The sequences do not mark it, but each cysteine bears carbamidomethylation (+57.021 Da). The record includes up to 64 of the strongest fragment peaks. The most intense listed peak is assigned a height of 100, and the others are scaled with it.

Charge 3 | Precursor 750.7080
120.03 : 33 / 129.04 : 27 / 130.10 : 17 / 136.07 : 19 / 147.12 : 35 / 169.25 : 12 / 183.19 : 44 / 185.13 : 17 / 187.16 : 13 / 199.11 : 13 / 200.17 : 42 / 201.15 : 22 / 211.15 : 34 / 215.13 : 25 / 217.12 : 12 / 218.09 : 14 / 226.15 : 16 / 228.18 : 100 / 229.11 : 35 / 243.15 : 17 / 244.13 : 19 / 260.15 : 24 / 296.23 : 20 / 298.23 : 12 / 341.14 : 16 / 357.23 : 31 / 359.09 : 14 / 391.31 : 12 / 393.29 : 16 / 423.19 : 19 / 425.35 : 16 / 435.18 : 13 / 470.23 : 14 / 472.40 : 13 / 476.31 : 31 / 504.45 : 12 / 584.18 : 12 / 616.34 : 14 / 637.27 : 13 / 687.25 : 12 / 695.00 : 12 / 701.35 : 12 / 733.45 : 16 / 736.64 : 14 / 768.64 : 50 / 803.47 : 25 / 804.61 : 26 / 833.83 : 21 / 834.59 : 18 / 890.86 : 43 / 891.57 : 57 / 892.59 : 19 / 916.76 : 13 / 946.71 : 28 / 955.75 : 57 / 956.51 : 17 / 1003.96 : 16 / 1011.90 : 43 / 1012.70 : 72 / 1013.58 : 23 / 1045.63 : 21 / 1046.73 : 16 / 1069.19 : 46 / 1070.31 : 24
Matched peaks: y(1) = 147.12; y(2) = 260.15; y(4) = 476.31; y(7) = 803.47; y(9) = 1045.63; y(12)++ = 695.00; y(13)++ = 768.64; y(14)++ = 833.83; y(15)++ = 890.86; y(16)++ = 955.75; y(17)++ = 1011.90; y(18)++ = 1069.19; b(2) = 228.18; b(3) = 341.14; b(4) = 470.23; b(2)-NH3 = 211.15; a(2) = 200.17; imm F = 120.03; y(9) isotope = 1046.73
Possible identities:
* INLENMFDDINKNNVSELK | 0.99
Modified residues: none | Molecular formula: C96H156N26O34S | Calculated monoisotopic mass: 2249.0998 Da | From protein: Translation initiation factor IF-2 (infB, P57458) | Observed mass: 2249.102 Da | Residues whose order the peaks leave open: D8-I10, N11-K12, N13-V15, S16-E17

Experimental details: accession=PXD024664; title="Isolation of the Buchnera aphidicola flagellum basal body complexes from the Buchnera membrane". Source species: Buchnera aphidicola str. APS (Acyrthosiphon pisum). The sample was digested using trypsin. Instrument for these spectra: Orbitrap Fusion. The fragment scans are low resolution (about ±0.5 m/z).